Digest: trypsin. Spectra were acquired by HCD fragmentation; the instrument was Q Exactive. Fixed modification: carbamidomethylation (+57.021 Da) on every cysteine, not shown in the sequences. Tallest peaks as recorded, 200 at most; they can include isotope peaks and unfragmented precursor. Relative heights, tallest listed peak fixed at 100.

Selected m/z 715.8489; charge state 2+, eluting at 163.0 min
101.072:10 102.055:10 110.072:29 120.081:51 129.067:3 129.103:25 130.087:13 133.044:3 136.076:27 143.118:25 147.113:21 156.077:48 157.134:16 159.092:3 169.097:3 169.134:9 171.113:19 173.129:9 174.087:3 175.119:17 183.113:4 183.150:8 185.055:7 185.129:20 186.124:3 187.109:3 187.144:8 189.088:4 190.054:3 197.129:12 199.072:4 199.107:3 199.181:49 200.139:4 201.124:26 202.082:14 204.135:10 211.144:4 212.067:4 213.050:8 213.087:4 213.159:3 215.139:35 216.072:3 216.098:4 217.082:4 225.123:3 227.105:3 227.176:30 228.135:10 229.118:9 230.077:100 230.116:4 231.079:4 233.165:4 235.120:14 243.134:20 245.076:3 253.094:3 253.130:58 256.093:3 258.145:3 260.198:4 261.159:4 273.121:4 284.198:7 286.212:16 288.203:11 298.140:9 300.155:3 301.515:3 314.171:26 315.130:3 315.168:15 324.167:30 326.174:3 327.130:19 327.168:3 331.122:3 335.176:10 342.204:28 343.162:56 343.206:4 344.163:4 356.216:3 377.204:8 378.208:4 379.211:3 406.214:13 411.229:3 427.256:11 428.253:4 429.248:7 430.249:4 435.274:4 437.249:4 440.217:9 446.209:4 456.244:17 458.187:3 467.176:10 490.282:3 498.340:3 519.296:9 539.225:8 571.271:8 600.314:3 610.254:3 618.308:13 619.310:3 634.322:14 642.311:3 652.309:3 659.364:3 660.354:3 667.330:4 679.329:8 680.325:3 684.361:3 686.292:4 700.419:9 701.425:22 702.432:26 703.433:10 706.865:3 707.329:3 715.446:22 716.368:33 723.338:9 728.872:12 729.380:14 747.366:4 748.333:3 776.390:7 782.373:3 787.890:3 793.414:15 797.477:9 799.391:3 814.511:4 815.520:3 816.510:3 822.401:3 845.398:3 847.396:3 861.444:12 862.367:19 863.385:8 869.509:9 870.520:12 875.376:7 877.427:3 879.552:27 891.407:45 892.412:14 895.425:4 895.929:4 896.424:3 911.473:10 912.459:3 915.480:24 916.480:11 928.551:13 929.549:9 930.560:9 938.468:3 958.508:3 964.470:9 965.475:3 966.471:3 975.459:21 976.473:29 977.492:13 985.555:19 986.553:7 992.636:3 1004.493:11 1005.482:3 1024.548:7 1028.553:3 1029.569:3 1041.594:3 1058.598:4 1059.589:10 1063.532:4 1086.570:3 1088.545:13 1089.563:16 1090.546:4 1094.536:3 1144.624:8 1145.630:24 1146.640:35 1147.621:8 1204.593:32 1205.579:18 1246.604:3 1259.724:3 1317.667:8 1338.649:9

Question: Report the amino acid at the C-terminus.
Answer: Histidine, written H.

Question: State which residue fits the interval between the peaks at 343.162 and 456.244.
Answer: The residue mass of leucine or isoleucine (L/I) is 113.084, which matches the gap of 113.082.

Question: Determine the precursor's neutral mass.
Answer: Taking the proton mass 1.00728 off the m/z and then multiplying by 2 gives 1429.683 Da.

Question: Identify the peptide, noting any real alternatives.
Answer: DNLLLDM(+15.99)YLAPH (highly likely, 90%)

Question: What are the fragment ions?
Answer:
110.072,H immonium
136.076,Y immonium
156.077,y1
202.082,a2
212.067,b2-H2O
213.050,b2-NH3
230.077,b2
231.079,b2 isotope
235.120,y2-H2O
253.130,y2
315.168,a3
324.167,y3
342.204,int LLD
343.162,b3
343.206,int LLD isotope
344.163,b3 isotope
428.253,a4
437.249,y4
456.244,b4
600.314,y5
667.330,b6-NH3
684.361,b6
975.459,y8
1024.548,y9-CH4SO
1088.545,y9

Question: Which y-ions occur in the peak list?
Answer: y1, y2, y3, y4, y5, y8 and y9.

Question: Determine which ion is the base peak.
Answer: m/z 230.077 is b2: the first 2 residues (DN), charge 1+.

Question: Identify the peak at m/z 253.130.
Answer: m/z 253.130 is assigned as y2, that is, the last 2 residues (PH), charge 1+.

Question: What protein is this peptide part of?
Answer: COP9 signalosome complex subunit 1 (GPS1, Q13098, Homo sapiens), residues 350 to 361; the same sequence is also encoded elsewhere (other genes: 7).